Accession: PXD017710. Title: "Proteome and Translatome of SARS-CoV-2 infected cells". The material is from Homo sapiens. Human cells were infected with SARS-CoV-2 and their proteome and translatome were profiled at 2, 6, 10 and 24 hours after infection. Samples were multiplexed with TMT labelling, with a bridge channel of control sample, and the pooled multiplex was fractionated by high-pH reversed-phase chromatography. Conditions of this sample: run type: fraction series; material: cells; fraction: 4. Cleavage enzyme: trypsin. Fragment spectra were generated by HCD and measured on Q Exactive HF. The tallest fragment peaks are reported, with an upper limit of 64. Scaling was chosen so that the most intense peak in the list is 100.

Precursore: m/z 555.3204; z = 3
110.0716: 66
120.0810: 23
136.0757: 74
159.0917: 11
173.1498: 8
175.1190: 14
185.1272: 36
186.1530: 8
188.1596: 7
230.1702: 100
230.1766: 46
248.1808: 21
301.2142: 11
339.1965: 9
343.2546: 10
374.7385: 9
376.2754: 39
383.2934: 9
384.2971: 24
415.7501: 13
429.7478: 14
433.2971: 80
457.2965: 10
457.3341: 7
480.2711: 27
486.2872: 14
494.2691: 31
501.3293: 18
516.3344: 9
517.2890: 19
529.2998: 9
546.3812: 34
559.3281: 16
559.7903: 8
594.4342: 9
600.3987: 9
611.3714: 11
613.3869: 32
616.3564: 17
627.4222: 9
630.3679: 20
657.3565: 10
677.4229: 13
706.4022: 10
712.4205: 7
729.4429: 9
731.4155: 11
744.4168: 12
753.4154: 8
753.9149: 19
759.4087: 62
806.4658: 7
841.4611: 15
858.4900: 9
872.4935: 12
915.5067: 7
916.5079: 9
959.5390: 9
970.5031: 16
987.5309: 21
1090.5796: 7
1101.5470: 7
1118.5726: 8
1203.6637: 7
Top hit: [+229.1629]-LRETEEMLGK[+229.1629]
Probability correct: 99%
Mods: a TMT 6/10/11-plex tag on the N-terminus and a TMT 6/10/11-plex tag on K10
Theoretical neutral mass: 1662.9380 Da
Intensity explained: 38%
Protein's organism: Homo sapiens
Stretches of unproven order: R2-T4
Ion assignments: 230.1702 is tag ion, 433.2971 is y2, 376.2754 is y1, 546.3812 is y3, 494.2691 is b6^2+, 987.5309 is b6, 970.5031 is b6-NH3, 841.4611 is b5-NH3, 429.7478 is b5^2+, 677.4229 is y4, 611.3714 is b3-NH3, 343.2546 is b1, 729.4429 is b4, 600.3987 is a3, 959.5390 is a6, 858.4900 is b5, 1118.5726 is b7, 559.7903 is b7^2+, 712.4205 is b4-NH3, 1090.5796 is a7, 1101.5470 is b7-NH3, 806.4658 is y5